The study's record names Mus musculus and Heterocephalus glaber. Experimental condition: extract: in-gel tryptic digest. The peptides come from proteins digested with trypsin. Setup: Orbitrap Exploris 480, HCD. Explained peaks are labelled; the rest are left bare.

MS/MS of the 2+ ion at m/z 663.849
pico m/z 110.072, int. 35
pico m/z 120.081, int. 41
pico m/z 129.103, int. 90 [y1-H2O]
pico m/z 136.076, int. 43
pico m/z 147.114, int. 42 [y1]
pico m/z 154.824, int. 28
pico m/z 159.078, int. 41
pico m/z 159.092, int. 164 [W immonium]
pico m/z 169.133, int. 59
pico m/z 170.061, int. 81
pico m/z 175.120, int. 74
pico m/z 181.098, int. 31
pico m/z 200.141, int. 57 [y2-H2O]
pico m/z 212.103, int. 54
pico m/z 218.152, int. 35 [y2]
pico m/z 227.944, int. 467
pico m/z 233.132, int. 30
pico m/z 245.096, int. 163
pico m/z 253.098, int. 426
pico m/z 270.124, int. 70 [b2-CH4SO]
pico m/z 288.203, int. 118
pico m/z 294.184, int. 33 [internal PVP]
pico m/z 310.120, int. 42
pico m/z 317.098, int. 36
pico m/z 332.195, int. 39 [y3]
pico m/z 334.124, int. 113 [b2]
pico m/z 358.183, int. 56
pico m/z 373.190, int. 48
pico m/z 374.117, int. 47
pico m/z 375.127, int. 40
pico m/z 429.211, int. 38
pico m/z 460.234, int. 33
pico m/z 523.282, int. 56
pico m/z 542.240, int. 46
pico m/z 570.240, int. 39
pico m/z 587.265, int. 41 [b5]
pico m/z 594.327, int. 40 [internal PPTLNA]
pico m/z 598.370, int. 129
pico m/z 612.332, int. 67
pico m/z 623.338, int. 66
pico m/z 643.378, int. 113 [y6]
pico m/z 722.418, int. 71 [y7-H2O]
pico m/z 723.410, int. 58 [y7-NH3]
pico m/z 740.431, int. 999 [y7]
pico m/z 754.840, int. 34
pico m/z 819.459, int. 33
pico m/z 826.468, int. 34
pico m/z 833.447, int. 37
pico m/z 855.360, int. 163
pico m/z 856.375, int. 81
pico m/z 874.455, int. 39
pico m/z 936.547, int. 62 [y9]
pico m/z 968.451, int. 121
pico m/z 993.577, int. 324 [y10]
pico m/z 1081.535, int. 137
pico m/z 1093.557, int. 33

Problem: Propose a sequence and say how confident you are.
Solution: WM(+15.99)GPVPPTLNAK
Probability correct: 99%

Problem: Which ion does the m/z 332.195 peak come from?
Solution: m/z 332.195 is labelled y3, which refers to the last 3 residues (NAK), charge 1+.